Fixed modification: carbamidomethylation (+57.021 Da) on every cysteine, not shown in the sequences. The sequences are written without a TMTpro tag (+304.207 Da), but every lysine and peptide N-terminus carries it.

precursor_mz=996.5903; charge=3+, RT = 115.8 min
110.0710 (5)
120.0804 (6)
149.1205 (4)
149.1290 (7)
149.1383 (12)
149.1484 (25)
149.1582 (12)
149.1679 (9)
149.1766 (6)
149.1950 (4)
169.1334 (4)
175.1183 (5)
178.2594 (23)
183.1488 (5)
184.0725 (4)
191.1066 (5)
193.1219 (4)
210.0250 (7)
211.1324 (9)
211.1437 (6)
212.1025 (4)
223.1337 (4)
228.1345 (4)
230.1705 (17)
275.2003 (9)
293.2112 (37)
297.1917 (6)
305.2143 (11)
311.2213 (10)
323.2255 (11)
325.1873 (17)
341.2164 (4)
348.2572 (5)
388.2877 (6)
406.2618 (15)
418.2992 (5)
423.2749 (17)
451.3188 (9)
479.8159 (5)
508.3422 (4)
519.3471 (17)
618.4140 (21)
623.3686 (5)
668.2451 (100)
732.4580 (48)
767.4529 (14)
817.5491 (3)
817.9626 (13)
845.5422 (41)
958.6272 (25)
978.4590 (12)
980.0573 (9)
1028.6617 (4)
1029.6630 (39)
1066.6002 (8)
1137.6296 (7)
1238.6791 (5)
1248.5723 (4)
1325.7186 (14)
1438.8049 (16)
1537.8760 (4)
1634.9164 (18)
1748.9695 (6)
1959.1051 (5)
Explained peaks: y1 +R at 175.12, y3 +CK at 767.45, y6 +ALD at 1066.60, y7 +A at 1137.63, y8 +T at 1238.68, y9 +S at 1325.72, y10 +L at 1438.80, y11 +V at 1537.88, y12 +P at 1634.92, y12++ at 817.96, y13 +N at 1748.97, y15 +PL at 1959.11, y15++ at 980.06, b1 +T at 406.26, b2 +L at 519.35, b3 +V at 618.41, b4 +N at 732.46, b5 +L at 845.54, b6 +L at 958.63, b7 +A at 1029.66, a5 at 817.55, int. PL-CO at 183.15, int. PL at 211.14, int. NP at 212.10, int. NL at 228.13, int. PLN at 325.19, int. NLL at 341.22, cleaved tag at 305.21
Best match: TLVNLLAPLNPVLSTAALDCKR
Match probability: 0.99
Chemical formula: C121[13C]14H233N31[15N]4O37S | Theoretical neutral mass: 2986.7498 Da | Mass error: -0.3 ppm | Matched intensity: 48% | Cleavages seen: 17 of 21 | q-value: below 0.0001 | Protein's organism: Mus musculus | Measured neutral mass: 2986.749 Da | Order taken from the database: P8-L9, A17-D19, C20-K21

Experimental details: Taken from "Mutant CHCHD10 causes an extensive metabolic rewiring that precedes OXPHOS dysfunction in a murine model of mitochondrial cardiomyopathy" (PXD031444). The sample derives from Mus musculus. Conditions of this sample: material: heart. Proteolysis: trypsin. Setup: Orbitrap Fusion Lumos, HCD.